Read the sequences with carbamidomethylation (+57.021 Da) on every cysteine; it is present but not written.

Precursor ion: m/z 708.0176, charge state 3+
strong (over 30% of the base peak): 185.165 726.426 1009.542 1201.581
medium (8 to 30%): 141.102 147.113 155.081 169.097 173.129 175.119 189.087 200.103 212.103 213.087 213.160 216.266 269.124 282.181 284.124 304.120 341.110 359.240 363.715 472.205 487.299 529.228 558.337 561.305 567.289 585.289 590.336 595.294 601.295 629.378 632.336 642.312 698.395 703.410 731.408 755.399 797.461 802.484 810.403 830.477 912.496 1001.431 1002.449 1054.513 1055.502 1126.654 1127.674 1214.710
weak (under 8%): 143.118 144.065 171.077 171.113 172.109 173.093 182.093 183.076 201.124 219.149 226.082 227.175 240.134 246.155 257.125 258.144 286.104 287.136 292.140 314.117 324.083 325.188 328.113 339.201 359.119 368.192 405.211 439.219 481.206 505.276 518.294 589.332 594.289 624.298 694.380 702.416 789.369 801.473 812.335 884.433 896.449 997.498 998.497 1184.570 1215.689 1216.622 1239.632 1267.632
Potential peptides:
1. TSDPALGLENDPDAPAAQLAR: almost certain
PTMs: none; Calculated monoisotopic mass: 2121.0338 Da; Explained intensity: 38%; Bond coverage: 18 of 20; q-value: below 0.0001; Protein match: Proprotein convertase subtilisin/kexin type 1 inhibitor (PCSK1N, F6Q794); Location: 162-182; Protein's organism: Bos taurus; Observed mass: 2121.031 Da; Stretches of unproven order: T1-S2, P4-A5
Labelled peaks: b2-H2O 171.077, y1 175.119, b2 189.087, int(APA) 240.134, y2 246.155, int(PAL) 282.181, int(DPA) 284.124, b3-H2O 286.104, b3 304.120, int(DPD) 328.113, int(PALG) 339.201, int(END-H2O) 341.110, int(END) 359.119, y3 359.240, y7 2+ 363.715, int(PAAQ) 368.192, b5 472.205, y4 487.299, y10 2+ 505.276, y5 558.337, b6 585.289, b7-H2O 624.298, y6 629.378, b7 642.312, y7 726.426, b8 755.399, y8 797.461, b9 884.433, y9 912.496, b10 998.497, y10 1009.542

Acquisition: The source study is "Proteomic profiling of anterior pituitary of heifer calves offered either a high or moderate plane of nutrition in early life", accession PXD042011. Organism of origin: Bos taurus. The sample: material: anterior pituitary; time: 21 weeks of age. Proteins were cut into peptides with trypsin. Spectra from Q Exactive HF, fragmentation method HCD.